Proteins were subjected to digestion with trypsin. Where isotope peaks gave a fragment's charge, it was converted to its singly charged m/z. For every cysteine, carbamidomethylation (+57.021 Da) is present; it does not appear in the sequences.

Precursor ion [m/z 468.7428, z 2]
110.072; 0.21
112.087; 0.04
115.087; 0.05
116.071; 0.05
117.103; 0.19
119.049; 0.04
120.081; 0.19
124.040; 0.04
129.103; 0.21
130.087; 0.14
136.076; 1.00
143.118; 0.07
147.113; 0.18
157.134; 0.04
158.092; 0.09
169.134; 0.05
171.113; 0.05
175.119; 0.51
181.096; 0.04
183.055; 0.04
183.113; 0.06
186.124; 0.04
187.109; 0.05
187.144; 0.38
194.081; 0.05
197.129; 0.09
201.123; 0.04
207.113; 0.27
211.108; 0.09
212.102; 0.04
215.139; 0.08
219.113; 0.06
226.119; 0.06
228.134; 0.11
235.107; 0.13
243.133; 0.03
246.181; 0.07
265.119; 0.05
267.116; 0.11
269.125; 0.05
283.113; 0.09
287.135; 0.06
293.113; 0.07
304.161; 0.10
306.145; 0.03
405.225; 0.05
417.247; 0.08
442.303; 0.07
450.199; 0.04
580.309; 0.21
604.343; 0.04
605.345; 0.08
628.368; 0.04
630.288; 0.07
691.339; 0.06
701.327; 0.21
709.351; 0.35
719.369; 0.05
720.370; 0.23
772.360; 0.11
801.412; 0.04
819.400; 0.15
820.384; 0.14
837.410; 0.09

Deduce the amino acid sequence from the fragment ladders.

Precursor m/z 468.7428, charge 2+, neutral mass 935.471 Da.

The y series is read from the C-terminus and starts from water plus a proton (19.018):
y1 175.119: +156.101 = R
y2 304.161: +129.042 = E
y3 417.247: +113.086 = L/I
y4 580.309: +163.062 = Y
y5 709.351: +129.042 = E
y6 837.410: +128.059 = Q
Delta mass, final y ion to intact peptide (MH+): 99.07 = V

Result: VQEYLER, 935.471 Da (calculated). Telling L from I takes more than these masses.

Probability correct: 0.99
Ion assignments:
112.087 Imm-R-NH3
136.076 Imm-Y
158.092 y1-NH3
175.119 y1
211.108 b2-NH3
215.139 int. LE-CO
228.134 b2
243.133 int. LE
265.119 int. EY-CO
287.135 y2-NH3
293.113 int. EY
304.161 y2
417.247 y3
580.309 y4
691.339 y5-H2O
709.351 y5
819.400 y6-H2O
820.384 y6-NH3
837.410 y6